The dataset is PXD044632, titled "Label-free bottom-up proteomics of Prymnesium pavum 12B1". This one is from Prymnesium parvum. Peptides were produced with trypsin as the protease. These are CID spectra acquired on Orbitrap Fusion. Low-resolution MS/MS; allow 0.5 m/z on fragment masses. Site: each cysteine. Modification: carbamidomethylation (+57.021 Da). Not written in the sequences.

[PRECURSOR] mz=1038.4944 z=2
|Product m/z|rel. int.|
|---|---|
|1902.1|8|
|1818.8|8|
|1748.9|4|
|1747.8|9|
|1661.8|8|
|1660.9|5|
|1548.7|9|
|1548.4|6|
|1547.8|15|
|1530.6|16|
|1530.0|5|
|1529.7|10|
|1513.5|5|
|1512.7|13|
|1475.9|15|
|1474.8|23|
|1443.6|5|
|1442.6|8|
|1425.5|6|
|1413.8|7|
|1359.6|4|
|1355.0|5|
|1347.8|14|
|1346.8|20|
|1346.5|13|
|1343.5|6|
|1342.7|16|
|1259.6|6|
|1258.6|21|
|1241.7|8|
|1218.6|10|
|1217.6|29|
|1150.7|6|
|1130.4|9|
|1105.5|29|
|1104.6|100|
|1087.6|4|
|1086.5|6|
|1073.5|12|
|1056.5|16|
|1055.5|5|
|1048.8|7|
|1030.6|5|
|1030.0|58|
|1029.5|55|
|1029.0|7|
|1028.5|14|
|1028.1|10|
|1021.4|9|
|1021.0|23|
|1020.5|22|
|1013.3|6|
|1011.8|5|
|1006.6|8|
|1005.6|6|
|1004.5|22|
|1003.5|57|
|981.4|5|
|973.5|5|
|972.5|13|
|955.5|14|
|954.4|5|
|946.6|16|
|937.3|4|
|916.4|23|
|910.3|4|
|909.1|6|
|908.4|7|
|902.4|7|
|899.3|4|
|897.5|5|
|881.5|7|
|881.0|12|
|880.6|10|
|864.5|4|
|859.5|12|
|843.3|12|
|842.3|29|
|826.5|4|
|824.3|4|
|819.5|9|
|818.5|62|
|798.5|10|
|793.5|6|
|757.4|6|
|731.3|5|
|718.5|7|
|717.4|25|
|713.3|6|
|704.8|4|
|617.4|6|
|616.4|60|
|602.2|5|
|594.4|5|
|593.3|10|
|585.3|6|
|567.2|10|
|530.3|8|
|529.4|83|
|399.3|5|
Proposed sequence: QEASWQEITGQTTSPSGIR
How sure: 99%
Formula: C87H138N26O33 | Calculated mass: 2074.9920 Da | Precursor error: -8.5 ppm | Share of listed intensity explained: 66% | Protein: Folate receptor-like domain-containing protein (AB1Y20_020687, A0AB34JUC2) | Precursor neutral mass: 2074.974 Da | Stretches of unproven order: Q1-A3, P15-I18
Annotated peaks:
* 399.3 = b(4)-17
* 529.4 = y(5)
* 530.3 = y(5) isotope
* 585.3 = b(5)-17
* 602.2 = b(5)
* 616.4 = y(6)
* 617.4 = y(6) isotope
* 713.3 = b(6)-17
* 717.4 = y(7)
* 718.5 = y(7) isotope
* 818.5 = y(8)
* 819.5 = y(8) isotope
* 842.3 = b(7)-17
* 843.3 = b(7)-17 isotope
* 859.5 = b(7)
* 946.6 = y(9)
* 955.5 = b(8)-17
* 972.5 = b(8)
* 973.5 = b(8) isotope
* 1003.5 = y(10)
* 1004.5 = y(10) isotope
* 1029.5 = p-18^2
* 1055.5 = b(9)-18
* 1056.5 = b(9)-17
* 1073.5 = b(9)
* 1086.5 = y(11)-18
* 1104.6 = y(11)
* 1105.5 = y(11) isotope
* 1217.6 = y(12)
* 1218.6 = y(12) isotope
* 1241.7 = b(11)-17
* 1258.6 = b(11)
* 1259.6 = b(11) isotope
* 1342.7 = b(12)-17
* 1343.5 = b(12)-17 isotope
* 1346.8 = y(13)
* 1347.8 = y(13) isotope
* 1359.6 = b(12)
* 1442.6 = b(13)-18
* 1443.6 = b(13)-18 isotope
* 1474.8 = y(14)
* 1475.9 = y(14) isotope
* 1529.7 = b(14)-18
* 1547.8 = b(14)
* 1660.9 = y(15)
* 1747.8 = y(16)
* 1748.9 = y(16) isotope
* 1902.1 = b(18)